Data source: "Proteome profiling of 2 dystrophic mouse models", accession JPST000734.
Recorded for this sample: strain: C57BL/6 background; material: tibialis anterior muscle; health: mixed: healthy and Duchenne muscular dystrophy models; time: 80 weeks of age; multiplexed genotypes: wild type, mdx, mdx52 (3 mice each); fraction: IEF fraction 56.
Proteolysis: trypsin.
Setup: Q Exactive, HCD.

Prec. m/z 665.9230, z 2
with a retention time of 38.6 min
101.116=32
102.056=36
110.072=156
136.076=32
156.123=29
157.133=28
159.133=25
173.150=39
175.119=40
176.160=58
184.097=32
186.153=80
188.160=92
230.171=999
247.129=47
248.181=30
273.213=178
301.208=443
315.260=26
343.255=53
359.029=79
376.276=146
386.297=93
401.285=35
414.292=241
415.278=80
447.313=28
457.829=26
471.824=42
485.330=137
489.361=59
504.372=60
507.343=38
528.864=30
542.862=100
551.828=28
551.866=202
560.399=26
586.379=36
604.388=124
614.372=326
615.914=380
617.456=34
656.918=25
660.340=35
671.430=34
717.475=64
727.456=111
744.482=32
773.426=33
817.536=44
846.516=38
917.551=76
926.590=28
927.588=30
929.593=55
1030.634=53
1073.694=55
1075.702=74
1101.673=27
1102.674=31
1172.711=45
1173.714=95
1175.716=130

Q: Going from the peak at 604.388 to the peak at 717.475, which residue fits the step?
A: The match is leucine or isoleucine (L/I): gap 113.087, residue mass 113.084.

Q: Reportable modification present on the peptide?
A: Yes. Present: a TMT 6/10/11-plex tag on the N-terminus, succinylation on K6 and a TMT 6/10/11-plex tag on K7.

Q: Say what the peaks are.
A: 376.28: y1+; 604.39: y2+; 717.48: y3+; 846.52: y4+; 917.55: y5+; 1030.63: y6+; 301.21: b1+; 414.29: b2+; 485.33: b3+; 614.37: b4+; 727.46: b5+; 586.38: y2-H2O+; 273.21: a1+; 386.30: a2+; 656.92: prec-H2O++; 102.06: immonium E; 230.17: cleaved tag

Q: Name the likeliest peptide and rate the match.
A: [+229.1629]-AIAEIK[+100.0160]K[+229.1629] (confidence 0.90)

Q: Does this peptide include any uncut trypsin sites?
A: No site was missed.